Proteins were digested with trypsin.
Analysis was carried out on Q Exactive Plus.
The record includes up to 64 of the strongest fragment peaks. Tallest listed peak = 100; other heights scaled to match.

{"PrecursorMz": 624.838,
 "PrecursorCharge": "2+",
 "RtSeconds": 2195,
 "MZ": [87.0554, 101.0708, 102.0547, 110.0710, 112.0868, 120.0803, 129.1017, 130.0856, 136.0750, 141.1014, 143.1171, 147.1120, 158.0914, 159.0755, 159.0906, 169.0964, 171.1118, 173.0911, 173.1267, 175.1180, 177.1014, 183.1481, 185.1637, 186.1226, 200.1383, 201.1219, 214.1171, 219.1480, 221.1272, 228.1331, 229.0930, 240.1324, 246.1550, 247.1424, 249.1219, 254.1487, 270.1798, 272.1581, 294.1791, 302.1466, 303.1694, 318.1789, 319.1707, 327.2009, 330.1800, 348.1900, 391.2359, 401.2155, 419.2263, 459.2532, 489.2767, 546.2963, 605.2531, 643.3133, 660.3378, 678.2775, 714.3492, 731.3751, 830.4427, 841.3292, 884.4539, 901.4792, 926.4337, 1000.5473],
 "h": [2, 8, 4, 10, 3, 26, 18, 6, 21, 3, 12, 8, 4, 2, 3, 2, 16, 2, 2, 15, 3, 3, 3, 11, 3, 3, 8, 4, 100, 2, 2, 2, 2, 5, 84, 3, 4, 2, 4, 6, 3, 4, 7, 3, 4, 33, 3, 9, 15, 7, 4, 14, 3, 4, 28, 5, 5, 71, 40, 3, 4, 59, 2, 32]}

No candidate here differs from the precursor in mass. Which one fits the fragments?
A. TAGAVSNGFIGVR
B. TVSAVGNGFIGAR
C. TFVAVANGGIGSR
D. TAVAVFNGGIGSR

Choice C (TFVAVANGGIGSR). b and y ions matched to peaks: 2 for A, 3 for B, 12 for C and 7 for D.

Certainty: 99%
Ions assigned: 87.0554 -> imm N, 112.0868 -> imm R-NH3, 120.0803 -> imm F, 143.1171 -> internal-VA-CO, 158.0914 -> y1-NH3, 171.1118 -> internal-VA, 175.1180 -> y1, 219.1480 -> internal-FV-CO, 221.1272 -> a2, 228.1331 -> internal-GGI, 229.0930 -> internal-NGG, 247.1424 -> internal-FV, 249.1219 -> b2, 270.1798 -> internal-VAV, 302.1466 -> y3-NH3, 318.1789 -> internal-FVA, 319.1707 -> y3, 330.1800 -> b3-H2O, 348.1900 -> b3, 401.2155 -> b4-H2O, 419.2263 -> b4, 489.2767 -> y5, 546.2963 -> y6, 643.3133 -> y7-NH3, 660.3378 -> y7, 714.3492 -> y8-NH3, 731.3751 -> y8, 830.4427 -> y9, 884.4539 -> y10-NH3, 901.4792 -> y10, 1000.5473 -> y11